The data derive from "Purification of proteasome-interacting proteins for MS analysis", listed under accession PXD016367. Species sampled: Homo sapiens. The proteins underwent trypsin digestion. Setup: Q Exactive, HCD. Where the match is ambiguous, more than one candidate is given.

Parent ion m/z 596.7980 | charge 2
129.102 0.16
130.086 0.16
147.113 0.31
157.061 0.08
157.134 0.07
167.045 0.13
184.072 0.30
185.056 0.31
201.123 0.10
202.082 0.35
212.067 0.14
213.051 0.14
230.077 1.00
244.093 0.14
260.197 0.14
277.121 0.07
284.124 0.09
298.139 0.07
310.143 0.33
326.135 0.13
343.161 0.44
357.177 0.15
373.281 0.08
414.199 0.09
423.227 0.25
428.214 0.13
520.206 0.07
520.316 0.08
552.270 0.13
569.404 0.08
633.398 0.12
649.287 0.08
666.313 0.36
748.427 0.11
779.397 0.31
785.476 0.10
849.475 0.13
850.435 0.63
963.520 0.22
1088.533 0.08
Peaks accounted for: y(1)-H2O+ (129.102) | y(1)-NH3+ (130.086) | y(1)+ (147.113) | a(2)+ (202.082) | b(2)-H2O+ (212.067) | b(2)-NH3+ (213.051) | b(2)+ (230.077) | int(NE) (244.093) | int(LM[Dioxidation]) (277.121) | y(2)+ (310.143) | b(3)-NH3+ (326.135) | b(3)+ (343.161) | int(INE) (357.177) | b(4)+ (414.199) | y(3)+ (423.227) | int(AINE) (428.214) | int(NELM[Dioxidation]) (520.206) | y(4)+ (552.270) | y(5)-NH3+ (649.287) | y(5)+ (666.313) | y(6)+ (779.397) | y(7)+ (850.435) | y(8)+ (963.520)
Proposed sequence: NDIAINELM[Dioxidation]K
Confidence: good, 90%
PTMs: dioxidation on M9 | Formula: C49H85N13O19S | Monoisotopic mass: 1191.5805 Da | Error: +0.8 ppm | Matched intensity: 74% | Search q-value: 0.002 | Protein: 26S proteasome non-ATPase regulatory subunit 7 (PSMD7, P51665) | Protein positions: 104-113 | Precursor neutral mass: 1191.581 Da | Stretches of unproven order: N1-D2